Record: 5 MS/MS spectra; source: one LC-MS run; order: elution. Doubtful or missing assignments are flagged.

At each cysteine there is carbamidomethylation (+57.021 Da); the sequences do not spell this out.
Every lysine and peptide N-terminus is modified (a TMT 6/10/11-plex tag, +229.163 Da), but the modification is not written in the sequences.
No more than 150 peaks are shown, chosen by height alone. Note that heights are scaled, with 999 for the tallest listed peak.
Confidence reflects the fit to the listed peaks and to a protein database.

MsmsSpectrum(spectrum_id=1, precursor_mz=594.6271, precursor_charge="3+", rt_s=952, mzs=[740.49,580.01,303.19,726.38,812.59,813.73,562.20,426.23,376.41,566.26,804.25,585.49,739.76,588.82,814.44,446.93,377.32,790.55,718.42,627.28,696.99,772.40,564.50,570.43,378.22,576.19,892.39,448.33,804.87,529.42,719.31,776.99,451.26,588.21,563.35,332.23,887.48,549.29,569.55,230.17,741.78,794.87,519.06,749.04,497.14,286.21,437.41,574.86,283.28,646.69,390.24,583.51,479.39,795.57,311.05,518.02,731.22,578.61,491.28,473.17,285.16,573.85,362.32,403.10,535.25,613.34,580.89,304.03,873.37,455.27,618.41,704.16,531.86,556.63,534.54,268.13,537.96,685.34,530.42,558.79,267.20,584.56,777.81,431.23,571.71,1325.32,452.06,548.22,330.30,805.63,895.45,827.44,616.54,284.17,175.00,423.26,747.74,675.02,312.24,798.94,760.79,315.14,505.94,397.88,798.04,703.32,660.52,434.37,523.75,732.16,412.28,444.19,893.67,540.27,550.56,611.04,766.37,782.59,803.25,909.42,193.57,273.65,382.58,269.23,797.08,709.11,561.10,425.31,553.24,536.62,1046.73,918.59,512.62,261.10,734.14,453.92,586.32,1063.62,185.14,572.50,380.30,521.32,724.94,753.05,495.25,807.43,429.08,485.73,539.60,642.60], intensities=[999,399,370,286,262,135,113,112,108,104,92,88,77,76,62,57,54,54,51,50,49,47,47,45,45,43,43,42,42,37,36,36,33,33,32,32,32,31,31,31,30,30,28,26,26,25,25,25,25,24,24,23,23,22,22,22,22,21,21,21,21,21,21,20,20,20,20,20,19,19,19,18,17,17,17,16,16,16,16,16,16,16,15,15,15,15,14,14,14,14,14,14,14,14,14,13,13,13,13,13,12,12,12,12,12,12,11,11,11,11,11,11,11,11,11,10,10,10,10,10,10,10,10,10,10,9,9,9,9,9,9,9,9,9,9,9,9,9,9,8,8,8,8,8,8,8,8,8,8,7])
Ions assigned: no assignments
Putative peptide: not identified

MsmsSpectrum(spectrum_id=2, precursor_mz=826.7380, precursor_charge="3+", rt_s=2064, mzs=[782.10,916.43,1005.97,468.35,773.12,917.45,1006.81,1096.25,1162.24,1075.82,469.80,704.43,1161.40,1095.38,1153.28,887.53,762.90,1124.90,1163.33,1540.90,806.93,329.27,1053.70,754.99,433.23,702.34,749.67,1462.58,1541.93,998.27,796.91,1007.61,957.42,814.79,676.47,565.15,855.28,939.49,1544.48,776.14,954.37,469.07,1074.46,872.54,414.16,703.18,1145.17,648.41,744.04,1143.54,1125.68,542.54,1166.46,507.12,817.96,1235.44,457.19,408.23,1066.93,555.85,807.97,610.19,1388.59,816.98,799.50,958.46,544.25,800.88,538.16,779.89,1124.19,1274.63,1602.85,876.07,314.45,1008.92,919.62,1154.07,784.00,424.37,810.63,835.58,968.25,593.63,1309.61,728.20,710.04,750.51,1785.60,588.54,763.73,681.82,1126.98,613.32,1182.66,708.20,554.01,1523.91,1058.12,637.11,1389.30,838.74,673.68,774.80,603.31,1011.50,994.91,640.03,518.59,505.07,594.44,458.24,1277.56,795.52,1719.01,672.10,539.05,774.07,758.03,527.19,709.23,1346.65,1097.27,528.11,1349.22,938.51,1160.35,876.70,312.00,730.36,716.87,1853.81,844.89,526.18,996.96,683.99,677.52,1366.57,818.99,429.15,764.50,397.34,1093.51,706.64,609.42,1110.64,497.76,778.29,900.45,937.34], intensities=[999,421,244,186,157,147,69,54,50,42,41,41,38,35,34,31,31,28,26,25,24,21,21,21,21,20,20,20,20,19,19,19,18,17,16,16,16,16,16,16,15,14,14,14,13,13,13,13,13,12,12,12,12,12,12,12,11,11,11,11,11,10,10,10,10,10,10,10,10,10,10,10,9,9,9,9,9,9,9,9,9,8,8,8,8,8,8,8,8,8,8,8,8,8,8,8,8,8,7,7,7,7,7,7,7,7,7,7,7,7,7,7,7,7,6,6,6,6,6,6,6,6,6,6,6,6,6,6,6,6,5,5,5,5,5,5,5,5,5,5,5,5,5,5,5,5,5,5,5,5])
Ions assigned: no assignments
Putative peptide: unassigned

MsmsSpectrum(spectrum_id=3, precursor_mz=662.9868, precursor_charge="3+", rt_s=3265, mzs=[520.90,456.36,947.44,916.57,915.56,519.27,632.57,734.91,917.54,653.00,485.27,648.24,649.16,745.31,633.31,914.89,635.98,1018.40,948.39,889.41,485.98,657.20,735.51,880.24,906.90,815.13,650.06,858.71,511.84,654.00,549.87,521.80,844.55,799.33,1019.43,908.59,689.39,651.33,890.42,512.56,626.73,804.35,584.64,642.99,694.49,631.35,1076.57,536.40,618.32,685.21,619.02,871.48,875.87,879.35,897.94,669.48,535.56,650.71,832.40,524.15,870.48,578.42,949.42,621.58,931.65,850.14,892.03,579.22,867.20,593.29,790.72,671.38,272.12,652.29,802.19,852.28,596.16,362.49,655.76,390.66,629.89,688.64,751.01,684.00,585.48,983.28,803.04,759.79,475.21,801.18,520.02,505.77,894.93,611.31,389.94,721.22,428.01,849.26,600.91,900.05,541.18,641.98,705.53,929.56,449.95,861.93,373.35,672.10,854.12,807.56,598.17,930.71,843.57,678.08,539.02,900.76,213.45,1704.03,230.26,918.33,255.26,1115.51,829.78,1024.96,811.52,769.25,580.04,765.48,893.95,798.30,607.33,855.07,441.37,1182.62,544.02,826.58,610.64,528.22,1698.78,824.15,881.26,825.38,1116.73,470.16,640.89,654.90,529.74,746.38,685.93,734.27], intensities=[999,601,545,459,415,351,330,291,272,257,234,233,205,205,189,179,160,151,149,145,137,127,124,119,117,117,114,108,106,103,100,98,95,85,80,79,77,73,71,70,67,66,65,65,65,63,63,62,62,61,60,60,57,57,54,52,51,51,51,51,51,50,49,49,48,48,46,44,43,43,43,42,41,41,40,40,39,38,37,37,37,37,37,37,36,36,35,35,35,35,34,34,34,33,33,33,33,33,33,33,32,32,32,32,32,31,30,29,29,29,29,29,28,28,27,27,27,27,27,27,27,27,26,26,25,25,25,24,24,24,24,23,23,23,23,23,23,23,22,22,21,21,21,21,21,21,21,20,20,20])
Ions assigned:
m/z 272.12: y2
m/z 618.32: y5
m/z 689.39: y6
m/z 889.41: y8
m/z 520.90: y9(2+)
m/z 799.33: y14(2+)
m/z 745.31: b4
m/z 832.40: b5
m/z 947.44: b6
m/z 549.87: b7(2+)
m/z 815.13: b12(2+)
m/z 858.71: b13(2+)
m/z 906.90: b14(2+)
m/z 511.84: y9-18(2+)
m/z 519.27: y4 or b2
m/z 734.91: y13(2+) or b11(2+)
m/z 657.20: precursor-18(3+)
m/z 746.38: b4 13C
m/z 890.42: y8 13C
m/z 948.39: b6 13C
Putative peptide: CELLSDESLAVCSPR with a sodium ion in place of a proton (+21.982 Da) (unlocalised)
Reliability: 90%
Protein: Acylamino-acid-releasing enzyme (Apeh, Q8R146)
Protein's organism: Mus musculus

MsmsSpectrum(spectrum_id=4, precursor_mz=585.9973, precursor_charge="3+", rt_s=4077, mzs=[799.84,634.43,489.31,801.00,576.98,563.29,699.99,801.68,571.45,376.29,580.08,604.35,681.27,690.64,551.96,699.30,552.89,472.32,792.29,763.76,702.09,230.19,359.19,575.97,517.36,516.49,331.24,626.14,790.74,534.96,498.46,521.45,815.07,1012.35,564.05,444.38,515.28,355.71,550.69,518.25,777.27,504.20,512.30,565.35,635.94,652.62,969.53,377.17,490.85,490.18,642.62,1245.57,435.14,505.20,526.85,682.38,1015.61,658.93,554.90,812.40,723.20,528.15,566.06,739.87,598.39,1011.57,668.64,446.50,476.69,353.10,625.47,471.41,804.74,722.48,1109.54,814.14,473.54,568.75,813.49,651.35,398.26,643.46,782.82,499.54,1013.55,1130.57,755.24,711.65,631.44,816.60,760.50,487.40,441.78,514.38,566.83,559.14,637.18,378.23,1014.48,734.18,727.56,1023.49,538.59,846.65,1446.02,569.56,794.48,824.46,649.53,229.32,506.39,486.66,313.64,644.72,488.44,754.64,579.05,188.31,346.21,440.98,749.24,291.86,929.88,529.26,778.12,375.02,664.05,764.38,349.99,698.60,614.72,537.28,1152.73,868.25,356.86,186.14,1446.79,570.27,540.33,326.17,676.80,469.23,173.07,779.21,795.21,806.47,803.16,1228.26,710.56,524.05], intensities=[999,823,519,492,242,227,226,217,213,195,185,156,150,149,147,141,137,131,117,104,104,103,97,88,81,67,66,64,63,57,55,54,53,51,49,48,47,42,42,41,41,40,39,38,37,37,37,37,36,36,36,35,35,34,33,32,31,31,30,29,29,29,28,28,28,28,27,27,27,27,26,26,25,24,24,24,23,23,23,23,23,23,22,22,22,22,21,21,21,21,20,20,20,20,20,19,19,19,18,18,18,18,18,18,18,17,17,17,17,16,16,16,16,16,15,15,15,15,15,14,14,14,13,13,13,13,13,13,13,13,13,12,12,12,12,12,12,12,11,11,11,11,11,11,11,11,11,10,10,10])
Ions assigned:
m/z 376.29: y1
m/z 489.31: y2
m/z 969.53: y6
m/z 534.96: y7(2+)
m/z 699.30: y10(2+)
m/z 359.19: b1
m/z 472.32: b2
m/z 1130.57: b8
m/z 634.43: b9(2+)
m/z 331.24: a1
m/z 444.38: a2
m/z 690.64: y10-18(2+) or b10(2+)
m/z 580.08: precursor-18(3+)
m/z 377.17: y1 13C
m/z 490.18: y2 13C
Putative peptide: ELDTVTLEDIK plus a sodium ion in place of a proton (+21.982 Da), site not determined
Reliability: 90%

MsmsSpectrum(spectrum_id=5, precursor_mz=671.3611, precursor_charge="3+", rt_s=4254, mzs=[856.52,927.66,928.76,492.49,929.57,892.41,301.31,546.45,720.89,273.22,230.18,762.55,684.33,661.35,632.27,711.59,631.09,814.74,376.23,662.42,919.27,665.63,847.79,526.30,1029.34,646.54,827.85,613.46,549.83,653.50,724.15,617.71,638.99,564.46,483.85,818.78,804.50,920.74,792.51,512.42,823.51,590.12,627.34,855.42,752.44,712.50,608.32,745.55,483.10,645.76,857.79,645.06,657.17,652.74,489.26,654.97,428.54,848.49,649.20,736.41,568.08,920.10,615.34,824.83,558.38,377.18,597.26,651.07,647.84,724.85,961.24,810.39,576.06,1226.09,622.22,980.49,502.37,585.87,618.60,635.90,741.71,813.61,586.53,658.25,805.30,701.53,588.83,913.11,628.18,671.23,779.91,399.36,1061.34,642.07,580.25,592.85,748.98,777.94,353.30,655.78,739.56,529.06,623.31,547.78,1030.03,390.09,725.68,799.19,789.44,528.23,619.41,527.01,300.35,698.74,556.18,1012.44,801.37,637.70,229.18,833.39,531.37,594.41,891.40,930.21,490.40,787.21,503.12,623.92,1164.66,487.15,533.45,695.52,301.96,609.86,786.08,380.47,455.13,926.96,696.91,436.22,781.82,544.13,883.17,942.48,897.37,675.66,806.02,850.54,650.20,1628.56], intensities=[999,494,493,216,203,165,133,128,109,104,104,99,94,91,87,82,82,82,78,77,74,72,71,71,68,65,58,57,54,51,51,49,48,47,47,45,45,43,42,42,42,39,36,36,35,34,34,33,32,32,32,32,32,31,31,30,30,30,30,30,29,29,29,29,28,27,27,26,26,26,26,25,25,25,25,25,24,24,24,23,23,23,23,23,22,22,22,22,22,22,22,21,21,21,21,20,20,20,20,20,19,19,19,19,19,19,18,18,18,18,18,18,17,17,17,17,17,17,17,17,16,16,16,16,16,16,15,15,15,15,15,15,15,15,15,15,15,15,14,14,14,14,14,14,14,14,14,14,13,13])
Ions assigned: no assignments
Putative peptide: no reliable match

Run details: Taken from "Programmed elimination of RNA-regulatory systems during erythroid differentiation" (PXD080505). The study covers Homo sapiens and Mus musculus. The sample: material: sorted blood reticulocytes; method: TMT multiplexed, SPS-MS3 with FAIMS; fraction: BPRP fraction 11. Enzyme used for proteolysis: trypsin. Fragmentation mode: CID. Fragment masses are of low resolution, good to about 0.5 m/z.